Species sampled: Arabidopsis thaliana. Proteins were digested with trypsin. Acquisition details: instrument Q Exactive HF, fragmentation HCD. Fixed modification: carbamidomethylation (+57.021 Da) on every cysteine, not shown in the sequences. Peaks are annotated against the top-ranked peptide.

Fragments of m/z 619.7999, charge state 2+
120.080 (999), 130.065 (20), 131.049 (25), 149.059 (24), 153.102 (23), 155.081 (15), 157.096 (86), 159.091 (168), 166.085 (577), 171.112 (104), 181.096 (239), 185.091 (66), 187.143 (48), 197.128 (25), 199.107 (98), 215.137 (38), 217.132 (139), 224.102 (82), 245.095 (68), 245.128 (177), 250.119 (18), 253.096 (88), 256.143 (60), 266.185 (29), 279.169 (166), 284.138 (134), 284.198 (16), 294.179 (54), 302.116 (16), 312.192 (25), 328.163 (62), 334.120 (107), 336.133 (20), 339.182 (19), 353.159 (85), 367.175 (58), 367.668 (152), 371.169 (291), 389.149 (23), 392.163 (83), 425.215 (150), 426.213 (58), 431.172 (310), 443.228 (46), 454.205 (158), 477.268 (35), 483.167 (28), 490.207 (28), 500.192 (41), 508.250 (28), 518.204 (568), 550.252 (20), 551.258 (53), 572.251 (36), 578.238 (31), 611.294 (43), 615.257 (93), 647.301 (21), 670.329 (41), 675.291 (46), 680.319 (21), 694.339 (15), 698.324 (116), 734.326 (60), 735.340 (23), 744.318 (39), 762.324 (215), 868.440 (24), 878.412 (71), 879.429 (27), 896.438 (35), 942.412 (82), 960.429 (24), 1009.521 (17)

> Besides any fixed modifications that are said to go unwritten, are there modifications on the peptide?
Yes, it has oxidation on M4.

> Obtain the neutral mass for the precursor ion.
First m/z − 1.00728, then × 2: 1237.585 Da.

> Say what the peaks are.
imm. F	120.080
a2	157.096
imm. W	159.091
y1	166.085
int PT-CO	171.112
int PT-H2O	181.096
b2	185.091
int TL-CO	187.143
int TL-H2O	197.128
int PT	199.107
int TL	215.137
int PF-CO	217.132
int M(ox)P	245.095
int PF	245.128
int PW-CO	256.143
y2	279.169
int PW	284.138
int PTL-H2O	294.179
int PTL	312.192
int WM(ox)	334.120
b3-H2O	353.159
b3	371.169
int M(ox)PF	392.163
int PWM(ox)	431.172
int PFPT	443.228
b4-CH4SO	454.205
y4	477.268
a4	490.207
b4-H2O	500.192
b4	518.204
b5-CH4SO	551.258
int WM(ox)PF	578.238
b5	615.257
int PWM(ox)PF	675.291
b6-CH4SO	698.324
a6	734.326
b6-H2O	744.318
b6	762.324
b8-H2O	942.412
b8	960.429

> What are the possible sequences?
SPWM(ox)PFPTLF 0.99

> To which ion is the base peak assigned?
You are looking at imm. F at m/z 120.080, which corresponds to the immonium ion of phenylalanine.

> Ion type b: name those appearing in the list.
b2, b3, b4, b5, b6 and b8.

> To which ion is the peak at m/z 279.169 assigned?
m/z 279.169 is identified as y2, representing the last 2 residues (LF), charge 1+.

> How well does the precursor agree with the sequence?
Since the calculated m/z is 619.7994, the error works out to +0.9 ppm.